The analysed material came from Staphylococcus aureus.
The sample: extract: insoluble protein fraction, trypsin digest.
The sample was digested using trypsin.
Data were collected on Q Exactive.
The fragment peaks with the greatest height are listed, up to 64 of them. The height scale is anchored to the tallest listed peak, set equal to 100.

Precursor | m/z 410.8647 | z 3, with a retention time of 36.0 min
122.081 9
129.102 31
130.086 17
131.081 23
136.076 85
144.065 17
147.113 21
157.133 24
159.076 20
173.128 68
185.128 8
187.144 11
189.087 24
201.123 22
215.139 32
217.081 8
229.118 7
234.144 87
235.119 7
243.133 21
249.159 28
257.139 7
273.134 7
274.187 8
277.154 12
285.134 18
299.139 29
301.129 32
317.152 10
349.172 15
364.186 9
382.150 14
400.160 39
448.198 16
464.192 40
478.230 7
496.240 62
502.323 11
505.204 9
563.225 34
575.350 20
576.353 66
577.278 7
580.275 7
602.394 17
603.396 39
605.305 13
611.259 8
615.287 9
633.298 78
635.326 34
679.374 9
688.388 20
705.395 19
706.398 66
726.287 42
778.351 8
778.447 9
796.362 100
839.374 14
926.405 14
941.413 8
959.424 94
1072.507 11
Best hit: ASLYYHFDSK
Assignment confidence: near certain, 99%
Error: +0.5 ppm; Intensity explained: 51%; Cleavages seen: 9 of 9; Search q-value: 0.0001; From protein: Biofilm operon icaADBC HTH-type negative transcriptional regulator IcaR (icaR, Q7A2K5); Residues: 35-44; Species: Staphylococcus aureus; Order not shown by the fragments: none
Ion assignments:
122.081 9 unknown
129.102 31 y1-H2O
130.086 17 y1-NH3
131.081 23 a2
136.076 85 immonium Y
144.065 17 unknown
147.113 21 y1
157.133 24 unknown
159.076 20 b2
173.128 68 unknown
185.128 8 unknown
187.144 11 unknown
189.087 24 unknown
201.123 22 unknown
215.139 32 unknown
217.081 8 unknown
229.118 7 unknown
234.144 87 y2
235.119 7 unknown
243.133 21 unknown
249.159 28 unknown
257.139 7 unknown
273.134 7 unknown
274.187 8 unknown
277.154 12 unknown
285.134 18 unknown
299.139 29 unknown
301.129 32 unknown
317.152 10 y5++
349.172 15 y3
364.186 9 int(SLY)
382.150 14 unknown
400.160 39 int(HFD)
448.198 16 int(YHF)
464.192 40 int(YYH)
478.230 7 y4-H2O
496.240 62 y4
502.323 11 unknown
505.204 9 unknown
563.225 34 int(YHFD)
575.350 20 unknown
576.353 66 unknown
577.278 7 int(LYYH)
580.275 7 y9++
602.394 17 unknown
603.396 39 unknown
605.305 13 unknown
611.259 8 int(YYHF)
615.287 9 y5-H2O
633.298 78 y5
635.326 34 unknown
679.374 9 unknown
688.388 20 unknown
705.395 19 unknown
706.398 66 unknown
726.287 42 unknown
778.351 8 y6-H2O
778.447 9 unknown
796.362 100 y6
839.374 14 unknown
926.405 14 unknown
941.413 8 y7-H2O
959.424 94 y7
1072.507 11 y8